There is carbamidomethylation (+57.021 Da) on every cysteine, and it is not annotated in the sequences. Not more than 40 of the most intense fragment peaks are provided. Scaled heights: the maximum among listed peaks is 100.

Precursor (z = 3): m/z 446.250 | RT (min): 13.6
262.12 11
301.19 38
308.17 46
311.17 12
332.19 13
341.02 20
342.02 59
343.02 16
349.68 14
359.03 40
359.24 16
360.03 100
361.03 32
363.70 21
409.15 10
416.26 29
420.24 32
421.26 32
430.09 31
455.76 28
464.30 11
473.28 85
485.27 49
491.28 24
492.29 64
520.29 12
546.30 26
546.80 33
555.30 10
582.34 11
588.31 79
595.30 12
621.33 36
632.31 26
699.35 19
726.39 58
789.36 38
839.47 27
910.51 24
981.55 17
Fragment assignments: y_3 at 332.19, y_7²⁺ at 363.70, y_8²⁺ at 420.24, y_9²⁺ at 455.76, y_10²⁺ at 491.28, y_11-H2O²⁺ at 546.30, y_11-NH3²⁺ at 546.80, y_11²⁺ at 555.30, y_5 at 582.34, y_7 at 726.39, y_8 at 839.47, y_9 at 910.51, y_10 at 981.55
Leading candidate: LNQAALGSHIQGK
Probability correct: 99%
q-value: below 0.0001
Source protein: UvrABC system protein A (snorO, Q1D8L1)
Protein positions: 265-277
Organism: Myxococcus xanthus
Looks chimeric with: VHALAEQDGGLAR (3+, m/z 446.24): b_3 at 308.17, y_3 at 359.24, y_4 at 416.26, b_4 at 421.26, y_5 at 473.28, b_5 at 492.29, y_6 at 588.31, b_6 at 621.33

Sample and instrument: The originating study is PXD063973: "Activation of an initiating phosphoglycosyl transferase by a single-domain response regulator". The origin of the sample is Myxococcus xanthus DK 1622. Sample details: strain: DK1622 background; material: cells. The protein sample was treated with trypsin for digestion. Which instrument and fragmentation? Orbitrap Exploris 480 and HCD.